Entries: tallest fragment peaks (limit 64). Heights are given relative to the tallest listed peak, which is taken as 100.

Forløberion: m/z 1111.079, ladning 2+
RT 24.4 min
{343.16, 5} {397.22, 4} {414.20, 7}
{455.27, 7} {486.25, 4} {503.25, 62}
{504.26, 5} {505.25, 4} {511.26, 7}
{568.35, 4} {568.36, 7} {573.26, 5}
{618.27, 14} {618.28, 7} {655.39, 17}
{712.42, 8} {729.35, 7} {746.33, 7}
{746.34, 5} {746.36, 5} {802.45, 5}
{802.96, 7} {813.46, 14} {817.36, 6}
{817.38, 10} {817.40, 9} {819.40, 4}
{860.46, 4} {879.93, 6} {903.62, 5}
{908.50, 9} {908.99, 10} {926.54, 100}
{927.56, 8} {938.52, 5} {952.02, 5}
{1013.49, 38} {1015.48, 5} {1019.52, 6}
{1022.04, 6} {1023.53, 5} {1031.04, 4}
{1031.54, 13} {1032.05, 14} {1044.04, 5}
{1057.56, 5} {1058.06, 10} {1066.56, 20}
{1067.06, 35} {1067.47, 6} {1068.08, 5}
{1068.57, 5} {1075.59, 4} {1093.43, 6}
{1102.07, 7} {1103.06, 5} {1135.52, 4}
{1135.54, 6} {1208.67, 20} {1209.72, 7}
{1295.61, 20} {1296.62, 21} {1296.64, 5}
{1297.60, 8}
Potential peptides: {"AIRNISGTLPGQPVAQDPSGTAA": "very strong"}
Monoisotopic mass: 2220.1499 Da
Protein match: Mechanosensitive cation channel TMEM63A (Tmem63a, Q91YT8)
Neutral mass: 2220.143 Da
Order not shown by the fragments: A1-N4, P10-Q12, P13-V14, G20-T21
Peak identities: b9 926.54; y6 503.25; y11 1013.49; y22-NH3++ 1067.06; y14 13C 1296.62; b12 1208.67; y14 1295.61; b22++ 1066.56; b6 655.39; y7 618.27; b8 813.46; y9 817.38; b22-NH3++ 1058.06; b18++ 908.50; b7 712.42; PVAQD internal 511.26; parent-H2O++ 1102.07; b16++ 13C 802.96; VAQD internal 414.20; y8 746.33; b5 568.36; b4 455.27; b21-H2O++ 1022.04; b16++ 802.45; b22-H2O++ 1057.56; PSGT internal 343.16; b19++ 952.02; b21++ 1031.04

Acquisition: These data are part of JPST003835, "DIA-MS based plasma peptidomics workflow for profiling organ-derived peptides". Material from Mus musculus was analysed. Conditions of this sample: material: pancreas; extract: endogenous peptide extract. Digestion protocol: none (no protease). Instrument: timsTOF HT.